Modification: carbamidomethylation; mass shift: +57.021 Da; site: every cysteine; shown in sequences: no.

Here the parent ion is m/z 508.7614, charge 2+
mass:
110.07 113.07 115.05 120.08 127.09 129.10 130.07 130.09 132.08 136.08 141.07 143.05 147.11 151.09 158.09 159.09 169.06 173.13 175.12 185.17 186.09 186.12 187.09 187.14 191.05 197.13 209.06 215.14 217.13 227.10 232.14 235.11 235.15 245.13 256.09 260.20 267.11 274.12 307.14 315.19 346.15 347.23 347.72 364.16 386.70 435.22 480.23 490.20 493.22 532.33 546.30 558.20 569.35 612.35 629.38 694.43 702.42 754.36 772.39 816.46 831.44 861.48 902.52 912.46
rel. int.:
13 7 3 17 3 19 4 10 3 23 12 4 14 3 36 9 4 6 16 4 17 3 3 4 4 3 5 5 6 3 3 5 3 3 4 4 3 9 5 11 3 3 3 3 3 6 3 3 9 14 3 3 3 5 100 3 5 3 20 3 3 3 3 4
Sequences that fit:
* NASDPPFLR (prob. 95%)
Molecular formula: C45H69N13O14
Theoretical neutral mass: 1015.5087 Da
Share of listed intensity explained: 45%
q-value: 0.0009
Observed mass: 1015.508 Da
Order taken from the database: N1-A2, S3-D4, P6-L8
Fragment annotation: 175.12 [y1 +R]; 532.33 [y4 +PFL]; 629.38 [y5 +P]; 315.19 [y5++]; 831.44 [y7 +SD]; 186.09 [b2 +NA]; 612.35 [y5-NH3]; 169.06 [b2-NH3]; 256.09 [b3-NH3]; 158.09 [a2]; 217.13 [PF-CO internal]; 245.13 [PF internal]; 120.08 [imm. F]

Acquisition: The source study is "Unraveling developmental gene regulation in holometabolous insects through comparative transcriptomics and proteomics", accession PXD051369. organism=Bombyx mori. Conditions of this sample: material: whole animal; time: pupa, day 3 post-pupation; stage: pupa. The protein sample was treated with trypsin for digestion. Acquisition: HCD on Orbitrap Exploris 480.